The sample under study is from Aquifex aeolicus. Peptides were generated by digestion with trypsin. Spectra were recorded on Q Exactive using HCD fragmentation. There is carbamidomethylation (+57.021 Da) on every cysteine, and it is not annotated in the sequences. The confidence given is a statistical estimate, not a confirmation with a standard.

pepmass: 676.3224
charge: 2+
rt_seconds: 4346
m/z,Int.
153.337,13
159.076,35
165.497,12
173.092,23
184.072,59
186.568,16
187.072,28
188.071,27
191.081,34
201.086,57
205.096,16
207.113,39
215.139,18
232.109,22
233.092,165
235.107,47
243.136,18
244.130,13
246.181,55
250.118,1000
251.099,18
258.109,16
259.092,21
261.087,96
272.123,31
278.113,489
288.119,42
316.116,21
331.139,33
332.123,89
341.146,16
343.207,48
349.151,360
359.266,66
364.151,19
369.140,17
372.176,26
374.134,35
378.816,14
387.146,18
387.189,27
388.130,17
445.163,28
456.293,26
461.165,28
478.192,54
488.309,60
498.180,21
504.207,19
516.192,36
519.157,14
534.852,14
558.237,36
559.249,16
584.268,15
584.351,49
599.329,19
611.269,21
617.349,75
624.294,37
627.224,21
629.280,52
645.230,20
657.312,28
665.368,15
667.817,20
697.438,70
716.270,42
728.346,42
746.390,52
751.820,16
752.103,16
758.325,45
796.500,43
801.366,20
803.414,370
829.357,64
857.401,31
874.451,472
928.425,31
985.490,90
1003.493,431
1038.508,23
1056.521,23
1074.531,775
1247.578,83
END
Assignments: int(GE-CO) = 159.076, int(AE-CO) = 173.092, int(GE) = 187.072, int(AE) = 201.086, int(YA-CO) = 207.113, int(EL-CO) = 215.139, int(YA) = 235.107, int(EL) = 243.136, y2 = 246.181, a2 = 250.118, int(EAG) = 258.109, int(EE) = 259.092, b2-NH3 = 261.087, int(AEA) = 272.123, b2 = 278.113, int(GEE) = 316.116, b3-H2O = 331.139, b3-NH3 = 332.123, b3 = 349.151, y3 = 359.266, int(YAE) = 364.151, int(EEL) = 372.176, b4-NH3 = 461.165, b4 = 478.192, y4 = 488.309, y5 = 617.349, y6 = 746.390, y7 = 803.414, y8 = 874.451, y9-H2O = 985.490, y9 = 1003.493, y10-H2O = 1056.521, y10 = 1074.531
Peptide candidates:
1. NYAEAGEEELVK, probability 99%
Mods: none; Formula: C58H90N14O23; Mass error: -0.1 ppm; From protein: Uncharacterized protein aq_1849 (aq_1849, O67701); Position in protein: 187-198